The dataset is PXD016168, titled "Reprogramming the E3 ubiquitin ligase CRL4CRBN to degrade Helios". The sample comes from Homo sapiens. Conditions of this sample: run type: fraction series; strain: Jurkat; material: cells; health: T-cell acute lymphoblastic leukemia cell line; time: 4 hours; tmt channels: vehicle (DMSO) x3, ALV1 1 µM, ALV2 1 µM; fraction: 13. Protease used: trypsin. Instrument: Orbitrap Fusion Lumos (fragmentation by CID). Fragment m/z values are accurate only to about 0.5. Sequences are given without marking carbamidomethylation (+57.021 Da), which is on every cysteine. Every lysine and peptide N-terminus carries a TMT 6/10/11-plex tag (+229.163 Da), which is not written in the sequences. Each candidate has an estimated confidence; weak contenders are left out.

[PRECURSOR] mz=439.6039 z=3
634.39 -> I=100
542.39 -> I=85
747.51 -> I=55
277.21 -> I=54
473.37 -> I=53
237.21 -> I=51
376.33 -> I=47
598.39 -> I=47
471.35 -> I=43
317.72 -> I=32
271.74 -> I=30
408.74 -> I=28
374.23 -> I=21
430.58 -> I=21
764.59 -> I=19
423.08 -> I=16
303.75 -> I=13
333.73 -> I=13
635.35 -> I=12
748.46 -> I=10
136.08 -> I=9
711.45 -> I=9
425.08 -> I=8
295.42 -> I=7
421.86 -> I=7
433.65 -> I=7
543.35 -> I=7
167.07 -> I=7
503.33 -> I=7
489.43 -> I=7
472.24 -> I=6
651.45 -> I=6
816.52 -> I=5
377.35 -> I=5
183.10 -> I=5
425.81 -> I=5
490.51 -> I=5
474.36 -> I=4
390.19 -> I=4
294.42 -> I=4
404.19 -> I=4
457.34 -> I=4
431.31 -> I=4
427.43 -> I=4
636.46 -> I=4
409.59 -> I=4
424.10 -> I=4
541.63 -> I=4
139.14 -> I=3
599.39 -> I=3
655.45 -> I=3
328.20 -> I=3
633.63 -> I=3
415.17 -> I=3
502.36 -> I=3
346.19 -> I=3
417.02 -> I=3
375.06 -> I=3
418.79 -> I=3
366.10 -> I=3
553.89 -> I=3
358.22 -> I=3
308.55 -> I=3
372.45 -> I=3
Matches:
1) GSYPLPPK (prob. 0.95)
PTMs: only the fixed ones | Calculated mass: 1315.7906 Da | Mass error: -0.5 ppm | Protein: Galactocerebrosidase (GALC, P54803) | Location: 475-482 | Taxon: Homo sapiens | Observed mass: 1315.790 Da
Annotated peaks: 634.39 is b4, 747.51 is b5, 473.37 is y2, 237.21 is y2^2, 376.33 is y1, 471.35 is b7^2, 317.72 is b4^2, 374.23 is b2, 423.08 is b6^2, 333.73 is y4-NH3^2 or y4-H2O^2, 635.35 is b4+i, 748.46 is b5+i, 136.08 is imm(Y), 377.35 is y1+i, 474.36 is y2+i, 375.06 is b2+i